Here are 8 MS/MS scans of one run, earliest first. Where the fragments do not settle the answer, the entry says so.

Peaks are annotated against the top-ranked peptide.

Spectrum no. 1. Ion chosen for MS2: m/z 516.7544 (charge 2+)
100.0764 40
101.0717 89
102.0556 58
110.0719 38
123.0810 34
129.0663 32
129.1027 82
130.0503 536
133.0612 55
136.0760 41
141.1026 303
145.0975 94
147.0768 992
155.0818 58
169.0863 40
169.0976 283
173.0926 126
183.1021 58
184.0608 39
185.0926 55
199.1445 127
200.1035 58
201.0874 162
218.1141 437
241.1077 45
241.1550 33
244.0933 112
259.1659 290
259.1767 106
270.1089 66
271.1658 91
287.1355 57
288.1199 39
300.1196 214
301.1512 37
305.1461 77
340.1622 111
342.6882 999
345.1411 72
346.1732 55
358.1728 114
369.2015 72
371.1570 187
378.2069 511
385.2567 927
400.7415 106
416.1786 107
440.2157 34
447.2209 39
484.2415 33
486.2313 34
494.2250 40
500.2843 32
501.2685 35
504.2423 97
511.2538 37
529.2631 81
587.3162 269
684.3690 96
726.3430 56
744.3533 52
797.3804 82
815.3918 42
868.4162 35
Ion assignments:
m/z 147.0768: y1
m/z 218.1141: y2
m/z 346.1732: y4
m/z 447.2209: y5
m/z 504.2423: y6
m/z 173.0926: b2
m/z 288.1199: b3
m/z 416.1786: b4
m/z 529.2631: b5
m/z 744.3533: b8
m/z 815.3918: b9
m/z 129.0663: y1-H2O
m/z 130.0503: y1-NH3
m/z 200.1035: y2-H2O
m/z 201.0874: y2-NH3
m/z 486.2313: y6-H2O
m/z 155.0818: b2-H2O
m/z 270.1089: b3-H2O
m/z 511.2538: b5-H2O
m/z 726.3430: b8-H2O
m/z 797.3804: b9-H2O
m/z 868.4162: b10-H2O
m/z 145.0975: a2
m/z 501.2685: a5
m/z 287.1355: internal GTGA
m/z 301.1512: internal TGAA
m/z 345.1411: internal TDQ
m/z 101.0717: imm(Q)
Top hit: ATDQLGTGAAQ
Confidence: 0.99
Other contenders: n/a
PTMs: none; Monoisotopic mass: 1031.4884 Da; Share of listed intensity explained: 39%; Source protein: Synaptogyrin-3 (Syngr3, Q8R191); Order not shown by the fragments: A1-T2

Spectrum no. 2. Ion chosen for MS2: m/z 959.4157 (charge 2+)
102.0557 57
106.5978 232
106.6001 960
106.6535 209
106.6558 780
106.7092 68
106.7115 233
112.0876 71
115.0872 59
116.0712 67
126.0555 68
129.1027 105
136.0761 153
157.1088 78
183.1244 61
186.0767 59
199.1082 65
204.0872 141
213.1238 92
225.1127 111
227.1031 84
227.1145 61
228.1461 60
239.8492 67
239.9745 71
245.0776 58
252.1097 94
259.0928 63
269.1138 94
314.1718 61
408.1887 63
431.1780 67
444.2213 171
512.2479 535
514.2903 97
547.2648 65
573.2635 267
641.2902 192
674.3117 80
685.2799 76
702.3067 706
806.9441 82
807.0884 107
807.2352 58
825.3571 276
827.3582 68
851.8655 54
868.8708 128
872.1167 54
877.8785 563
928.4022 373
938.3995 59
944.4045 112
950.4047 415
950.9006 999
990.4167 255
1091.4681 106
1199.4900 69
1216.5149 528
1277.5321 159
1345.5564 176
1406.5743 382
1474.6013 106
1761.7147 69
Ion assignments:
m/z 269.1138: y2
m/z 512.2479: y4
m/z 641.2902: y5
m/z 827.3582: y7
m/z 990.4167: y8
m/z 1216.5149: y10
m/z 1345.5564: y11
m/z 1474.6013: y12
m/z 1761.7147: y15
m/z 228.1461: b2
m/z 444.2213: b4
m/z 573.2635: b5
m/z 702.3067: b6
m/z 928.4022: b8
m/z 1091.4681: b9
m/z 1277.5321: b11
m/z 1406.5743: b12
m/z 825.3571: b14^2
m/z 868.8708: b15^2
m/z 408.1887: y3-NH3
m/z 1199.4900: y10-NH3
m/z 685.2799: b6-NH3
m/z 674.3117: a6
m/z 950.4047: prec-H2O^2
m/z 950.9006: prec-NH3^2
m/z 199.1082: internal EP-CO
m/z 227.1031: internal EP
m/z 259.0928: internal EE
m/z 102.0557: imm(E)
m/z 112.0876: imm(R-NH3)
m/z 136.0761: imm(Y)
Top hit: RASEEEPEYGEESRSY
Confidence: 0.99
Other contenders: n/a
PTMs: none; Monoisotopic mass: 1916.8024 Da; Share of listed intensity explained: 58%; Source protein: Secretogranin-1 (Chgb, P16014); Order not shown by the fragments: S3-E4, P7-E8, G10-E11, S13-R14

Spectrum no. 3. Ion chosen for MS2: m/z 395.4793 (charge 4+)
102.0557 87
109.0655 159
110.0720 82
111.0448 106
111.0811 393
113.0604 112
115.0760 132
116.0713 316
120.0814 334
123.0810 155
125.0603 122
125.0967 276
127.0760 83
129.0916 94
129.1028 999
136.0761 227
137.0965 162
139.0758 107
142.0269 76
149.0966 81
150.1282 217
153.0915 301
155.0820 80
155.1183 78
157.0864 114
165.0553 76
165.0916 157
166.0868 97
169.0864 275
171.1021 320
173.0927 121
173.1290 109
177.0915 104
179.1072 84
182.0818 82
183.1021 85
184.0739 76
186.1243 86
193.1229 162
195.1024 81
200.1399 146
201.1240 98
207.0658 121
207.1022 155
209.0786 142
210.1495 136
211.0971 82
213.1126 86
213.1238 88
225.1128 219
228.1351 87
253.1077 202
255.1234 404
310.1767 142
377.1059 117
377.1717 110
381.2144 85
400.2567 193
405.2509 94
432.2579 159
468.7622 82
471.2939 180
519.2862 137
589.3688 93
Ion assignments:
m/z 182.0818: y1
m/z 310.1767: y2
m/z 381.2144: y3
m/z 468.7622: y8^2
m/z 519.2862: y9^2
m/z 400.2567: b4
m/z 471.2939: b5
m/z 102.0557: imm(E)
m/z 136.0761: imm(Y)
Top hit: KSLAAATGKQELAKY
Confidence: 0.90
Other contenders: n/a
PTMs: none; Monoisotopic mass: 1577.8777 Da; Share of listed intensity explained: 12%; Source protein: Somatostatin (Sst, P60041); Order not shown by the fragments: K1-A4, G8-L12

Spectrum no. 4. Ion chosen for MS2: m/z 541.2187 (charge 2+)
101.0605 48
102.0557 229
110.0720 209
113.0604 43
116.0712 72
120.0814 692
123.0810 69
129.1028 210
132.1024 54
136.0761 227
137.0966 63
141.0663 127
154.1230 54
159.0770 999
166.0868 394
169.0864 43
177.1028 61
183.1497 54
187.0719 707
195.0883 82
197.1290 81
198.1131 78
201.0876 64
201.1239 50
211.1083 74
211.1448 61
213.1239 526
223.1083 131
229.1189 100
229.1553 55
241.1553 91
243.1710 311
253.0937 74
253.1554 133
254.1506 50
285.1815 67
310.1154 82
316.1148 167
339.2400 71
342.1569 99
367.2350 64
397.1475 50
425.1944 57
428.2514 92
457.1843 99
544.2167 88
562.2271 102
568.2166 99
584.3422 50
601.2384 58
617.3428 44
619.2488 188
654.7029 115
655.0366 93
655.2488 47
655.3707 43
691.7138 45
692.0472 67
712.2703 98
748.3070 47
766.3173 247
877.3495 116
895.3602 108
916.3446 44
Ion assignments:
m/z 166.0868: y1
m/z 223.1083: y2
m/z 562.2271: y5
m/z 619.2488: y6
m/z 766.3173: y7
m/z 895.3602: y8
m/z 187.0719: b2
m/z 316.1148: b3
m/z 916.3446: b9
m/z 544.2167: y5-H2O
m/z 601.2384: y6-H2O
m/z 748.3070: y7-H2O
m/z 877.3495: y8-H2O
m/z 159.0770: a2
m/z 195.0883: internal GH
m/z 201.0876: internal AE
m/z 253.0937: internal HD
m/z 310.1154: internal GHD
m/z 342.1569: internal FGH
m/z 397.1475: internal GHDS
m/z 457.1843: internal FGHD
m/z 102.0557: imm(E)
m/z 110.0720: imm(H)
m/z 120.0814: imm(F)
Top hit: DAEFGHDSGF
Confidence: 0.99
Other contenders: n/a
PTMs: none; Monoisotopic mass: 1080.4149 Da; Share of listed intensity explained: 57%; Source protein: Amyloid-beta precursor protein (App, P12023); Order not shown by the fragments: D1-A2, H6-S8

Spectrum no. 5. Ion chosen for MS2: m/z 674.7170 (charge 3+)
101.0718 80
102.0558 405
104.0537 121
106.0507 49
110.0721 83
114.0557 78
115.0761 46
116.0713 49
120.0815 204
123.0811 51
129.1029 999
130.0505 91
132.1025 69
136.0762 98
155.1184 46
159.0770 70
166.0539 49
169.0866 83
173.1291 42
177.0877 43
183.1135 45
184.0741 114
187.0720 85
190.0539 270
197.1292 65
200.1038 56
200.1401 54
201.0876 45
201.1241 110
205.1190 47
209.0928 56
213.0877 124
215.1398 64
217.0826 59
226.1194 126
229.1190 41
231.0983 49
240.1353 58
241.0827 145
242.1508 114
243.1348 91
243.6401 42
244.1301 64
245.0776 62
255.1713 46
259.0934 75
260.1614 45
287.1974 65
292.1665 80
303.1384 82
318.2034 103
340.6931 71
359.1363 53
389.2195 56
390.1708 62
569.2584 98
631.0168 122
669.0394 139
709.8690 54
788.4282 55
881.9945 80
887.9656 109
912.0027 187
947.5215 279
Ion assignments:
m/z 132.1025: y1
m/z 260.1614: y2
m/z 912.0027: y16^2
m/z 947.5215: y17^2
m/z 200.1401: b2
m/z 881.9945: b16^2
m/z 242.1508: y2-H2O
m/z 243.1348: y2-NH3
m/z 183.1135: b2-NH3
m/z 240.1353: b3-NH3
m/z 669.0394: prec-NH3^3
m/z 101.0718: imm(Q)
m/z 102.0558: imm(E)
m/z 110.0721: imm(H)
m/z 136.0762: imm(Y)
Top hit: KAGAAERDLPLYRHIAQL
Confidence: 0.60
Other contenders: something else (confidence 0.40)

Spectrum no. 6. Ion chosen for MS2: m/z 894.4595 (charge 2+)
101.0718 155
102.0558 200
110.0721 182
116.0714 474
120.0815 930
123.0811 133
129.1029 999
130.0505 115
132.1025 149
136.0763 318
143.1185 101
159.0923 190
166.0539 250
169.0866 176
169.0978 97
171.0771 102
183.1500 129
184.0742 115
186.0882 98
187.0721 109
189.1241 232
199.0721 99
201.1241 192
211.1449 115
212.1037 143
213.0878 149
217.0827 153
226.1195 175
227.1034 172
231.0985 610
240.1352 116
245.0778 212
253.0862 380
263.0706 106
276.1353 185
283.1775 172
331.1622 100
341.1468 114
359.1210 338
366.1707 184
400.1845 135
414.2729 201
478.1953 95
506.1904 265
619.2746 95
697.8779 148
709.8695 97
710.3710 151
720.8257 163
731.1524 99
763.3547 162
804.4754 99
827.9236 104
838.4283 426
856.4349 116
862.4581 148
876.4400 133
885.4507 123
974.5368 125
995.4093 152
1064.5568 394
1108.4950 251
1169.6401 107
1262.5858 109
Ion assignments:
m/z 166.0539: y1
m/z 253.0862: y2
m/z 366.1707: y3
m/z 1169.6401: y11
m/z 245.0778: b2
m/z 359.1210: b3
m/z 506.1904: b4
m/z 619.2746: b5
m/z 217.0827: a2
m/z 478.1953: a4
m/z 862.4581: prec-CH4SO^2
m/z 885.4507: prec-H2O^2
m/z 212.1037: internal GPG
m/z 102.0558: imm(E)
m/z 110.0721: imm(H)
m/z 120.0815: imm(F)
Top hit: DENFILKHTGPGILSM(ox)
Confidence: 0.75
Other contenders: DENFILKHTGPGLLSM(ox) (confidence 0.15)

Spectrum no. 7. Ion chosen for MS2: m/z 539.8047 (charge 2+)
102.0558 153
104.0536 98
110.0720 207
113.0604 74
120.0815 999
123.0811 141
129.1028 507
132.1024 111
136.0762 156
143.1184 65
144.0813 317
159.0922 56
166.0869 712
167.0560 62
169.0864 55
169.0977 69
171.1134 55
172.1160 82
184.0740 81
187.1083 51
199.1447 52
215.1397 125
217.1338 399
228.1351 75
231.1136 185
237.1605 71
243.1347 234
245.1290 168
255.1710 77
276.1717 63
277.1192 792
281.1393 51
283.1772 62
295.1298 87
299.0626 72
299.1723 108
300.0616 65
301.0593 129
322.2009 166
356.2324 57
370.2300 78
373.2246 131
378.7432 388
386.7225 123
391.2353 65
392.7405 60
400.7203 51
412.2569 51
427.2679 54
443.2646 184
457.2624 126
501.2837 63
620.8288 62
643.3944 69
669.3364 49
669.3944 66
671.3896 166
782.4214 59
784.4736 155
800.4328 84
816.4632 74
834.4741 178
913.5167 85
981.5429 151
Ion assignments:
m/z 166.0869: y1
m/z 295.1298: y2
m/z 834.4741: y7
m/z 981.5429: y8
m/z 245.1290: b2
m/z 373.2246: b3
m/z 501.2837: b4
m/z 671.3896: b6
m/z 784.4736: b7
m/z 392.7405: b7^2
m/z 913.5167: b8
m/z 457.2624: b8^2
m/z 277.1192: y2-H2O
m/z 816.4632: y7-H2O
m/z 217.1338: a2
m/z 643.3944: a6
m/z 143.1184: internal GL-CO
m/z 171.1134: internal GL
m/z 215.1397: internal LE-CO
m/z 243.1347: internal LE
m/z 276.1717: internal FK
m/z 299.1723: internal QGL
m/z 412.2569: internal QGLL
m/z 427.2679: internal KQGL
m/z 102.0558: imm(E)
m/z 120.0815: imm(F)
Top hit: PFKQGLLEF
Confidence: 0.99
Other contenders: n/a
PTMs: none; Monoisotopic mass: 1077.5859 Da; Share of listed intensity explained: 55%; Order not shown by the fragments: G5-L6

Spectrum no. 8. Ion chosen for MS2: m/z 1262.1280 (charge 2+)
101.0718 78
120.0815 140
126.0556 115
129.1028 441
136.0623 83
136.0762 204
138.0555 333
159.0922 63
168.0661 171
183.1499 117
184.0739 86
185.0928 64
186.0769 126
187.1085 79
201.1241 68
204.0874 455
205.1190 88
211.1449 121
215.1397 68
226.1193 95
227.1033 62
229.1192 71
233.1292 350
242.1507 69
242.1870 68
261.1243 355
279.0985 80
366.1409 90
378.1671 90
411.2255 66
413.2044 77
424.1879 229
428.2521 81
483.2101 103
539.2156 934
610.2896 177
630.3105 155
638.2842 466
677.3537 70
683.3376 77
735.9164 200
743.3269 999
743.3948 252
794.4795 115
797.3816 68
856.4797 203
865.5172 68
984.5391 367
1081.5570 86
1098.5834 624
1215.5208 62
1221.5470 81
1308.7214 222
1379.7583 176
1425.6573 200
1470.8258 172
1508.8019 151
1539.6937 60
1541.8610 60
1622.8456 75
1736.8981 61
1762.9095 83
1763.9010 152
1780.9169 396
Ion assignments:
m/z 205.1190: y2
m/z 483.2101: y4
m/z 743.3269: y6
m/z 1215.5208: y11
m/z 1425.6573: y13
m/z 1539.6937: y14
m/z 242.1870: b2
m/z 428.2521: b4
m/z 630.3105: b6
m/z 743.3948: b7
m/z 856.4797: b8
m/z 984.5391: b9
m/z 1098.5834: b10
m/z 1308.7214: b12
m/z 1379.7583: b13
m/z 1508.8019: b14
m/z 1622.8456: b15
m/z 1780.9169: b17
m/z 187.1085: y2-H2O
m/z 411.2255: b4-NH3
m/z 1081.5570: b10-NH3
m/z 1762.9095: b17-H2O
m/z 1763.9010: b17-NH3
m/z 183.1499: internal PL-CO
m/z 201.1241: internal DI-CO
m/z 211.1449: internal PL
m/z 229.1192: internal DI
m/z 233.1292: internal PY-CO
m/z 242.1507: internal LQ
m/z 261.1243: internal PY
m/z 279.0985: internal YD
m/z 378.1671: internal YDV
m/z 424.1879: internal PYY
m/z 539.2156: internal PYYD
m/z 638.2842: internal PYYDV
m/z 101.0718: imm(Q)
m/z 136.0762: imm(Y)
Top hit: LKADSDILQNPLAENGTPYYDVS
Confidence: 0.99
Other contenders: n/a
PTMs: none; Monoisotopic mass: 2522.2177 Da; Share of listed intensity explained: 69%; Source protein: VIP peptides (Vip, P32648); Order not shown by the fragments: L1-K2, A3-D4, S5-D6, P11-L12, G16-T17, P18-Y19, Y20-D21, V22-S23

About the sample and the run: Sample from Mus musculus. Take into account that no protease digestion was applied to these peptides. Fragmentation = HCD.